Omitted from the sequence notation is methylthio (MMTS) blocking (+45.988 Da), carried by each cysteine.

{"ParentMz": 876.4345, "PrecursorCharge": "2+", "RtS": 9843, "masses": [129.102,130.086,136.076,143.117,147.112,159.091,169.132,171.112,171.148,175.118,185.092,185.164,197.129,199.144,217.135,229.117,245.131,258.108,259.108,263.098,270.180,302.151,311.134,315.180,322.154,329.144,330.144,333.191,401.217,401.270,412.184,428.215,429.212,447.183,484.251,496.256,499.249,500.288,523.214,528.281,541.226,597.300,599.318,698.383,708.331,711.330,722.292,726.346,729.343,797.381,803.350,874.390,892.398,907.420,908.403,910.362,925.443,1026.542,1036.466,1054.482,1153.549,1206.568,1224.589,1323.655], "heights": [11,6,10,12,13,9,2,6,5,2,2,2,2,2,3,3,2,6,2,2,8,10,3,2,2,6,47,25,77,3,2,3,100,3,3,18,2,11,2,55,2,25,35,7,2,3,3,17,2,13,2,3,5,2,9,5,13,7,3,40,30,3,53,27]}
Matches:
* [Gln->pyro-Glu]-QFAVVAVEQAETYWK [99%]
Chemical formula: C83H118N18O24 | Monoisotopic mass: 1750.8566 Da | Precursor error: -1.2 ppm | Intensity explained: 92% | Cleavages seen: 13 of 14 | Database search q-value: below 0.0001 | Measured neutral mass: 1750.854 Da | Residues the ladder does not order: Q1-F2
Identified fragments:
429.212,b(4)
401.217,a(4)
528.281,b(5)
1224.589,y(10)
330.144,b(3)
1054.482,y(8)
599.318,b(6)
1153.549,y(9)
1323.655,y(11)
333.191,y(2)
597.300,y(4)
496.256,y(3)
726.346,y(5)
797.381,y(6)
925.443,y(7)
147.112,y(1)
143.117,int. AV-CO
129.102,y(1)-H2O
500.288,a(5)
302.151,a(3)
136.076,immonium Y
159.091,immonium W
908.403,y(7)-NH3
270.180,int. AVV
698.383,b(7)
130.086,y(1)-NH3
171.112,int. AV
329.144,int. EQA
258.108,int. EQ
171.148,int. VV-CO
1036.466,y(8)-H2O
1206.568,y(10)-H2O
428.215,int. AVEQ
229.117,int. VE
311.134,int. EQA-H2O
708.331,y(5)-H2O
199.144,int. VV
259.108,b(2)
412.184,b(4)-NH3
907.420,y(7)-H2O
315.180,y(2)-H2O

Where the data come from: Sample from Saccharomyces cerevisiae. Proteolytic enzyme: trypsin. Spectra from Q Exactive.